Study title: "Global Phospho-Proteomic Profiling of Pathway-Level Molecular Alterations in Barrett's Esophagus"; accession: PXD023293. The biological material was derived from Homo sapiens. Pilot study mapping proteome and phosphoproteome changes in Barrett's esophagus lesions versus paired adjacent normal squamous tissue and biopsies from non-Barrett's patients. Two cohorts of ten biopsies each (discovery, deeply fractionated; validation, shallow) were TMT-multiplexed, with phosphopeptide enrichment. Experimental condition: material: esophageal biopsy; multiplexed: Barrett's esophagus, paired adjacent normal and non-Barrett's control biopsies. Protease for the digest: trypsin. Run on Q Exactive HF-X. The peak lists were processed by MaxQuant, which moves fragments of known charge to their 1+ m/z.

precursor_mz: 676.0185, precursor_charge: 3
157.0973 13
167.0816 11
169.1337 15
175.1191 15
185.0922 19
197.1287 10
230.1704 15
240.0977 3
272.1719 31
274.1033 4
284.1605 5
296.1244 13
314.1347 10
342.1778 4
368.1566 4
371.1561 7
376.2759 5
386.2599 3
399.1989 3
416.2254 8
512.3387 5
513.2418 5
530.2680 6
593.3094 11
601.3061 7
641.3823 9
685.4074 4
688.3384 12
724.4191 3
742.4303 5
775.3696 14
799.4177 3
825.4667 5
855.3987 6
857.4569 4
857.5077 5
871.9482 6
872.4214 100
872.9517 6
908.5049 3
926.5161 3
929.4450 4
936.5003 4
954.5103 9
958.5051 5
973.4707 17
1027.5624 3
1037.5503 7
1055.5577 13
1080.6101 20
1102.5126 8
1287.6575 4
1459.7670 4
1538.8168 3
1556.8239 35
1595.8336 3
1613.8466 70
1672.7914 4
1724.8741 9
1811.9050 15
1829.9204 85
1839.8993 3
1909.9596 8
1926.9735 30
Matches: {"VPSEGPK(tmt)ETPSSANGPSR": "high, 99%"}
Elemental formula: C82[13C]4H141N24[15N]O31; Calculated mass: 2025.0330 Da; Error: +0.3 ppm; Matched intensity: 79%; Cleavages seen: 15 of 17; Neutral mass: 2025.034 Da; Residues the ladder does not order: G15-S17
Ion assignments: 157.0973 internal PS-CO; 167.0816 internal PS-H2O; 169.1337 a2; 175.1191 y1; 185.0922 internal PS; 197.1287 b2; 230.1704 cleaved tag; 274.1033 internal SEG; 284.1605 b3; 296.1244 internal PSE-H2O; 314.1347 internal PSE; 342.1778 y3-NH3; 371.1561 internal PSEG; 399.1989 y4-NH3; 416.2254 y4; 512.3387 internal GPK(tmt); 513.2418 y5-NH3; 530.2680 y5; 601.3061 y6; 641.3823 internal EGPK(tmt); 685.4074 internal PK(tmt)ET; 688.3384 y7; 775.3696 y8; 825.4667 internal PSEGPK(tmt); 855.3987 y9-NH3; 871.9482 y15²⁺; 872.4214 y9; 973.4707 y10; 1102.5126 y11; 1459.7670 y12; 1538.8168 y13-H2O; 1556.8239 y13; 1595.8336 y14-H2O; 1613.8466 y14; 1724.8741 y15-H2O; 1811.9050 y16-H2O; 1829.9204 y16; 1909.9596 y17-NH3; 1926.9735 y17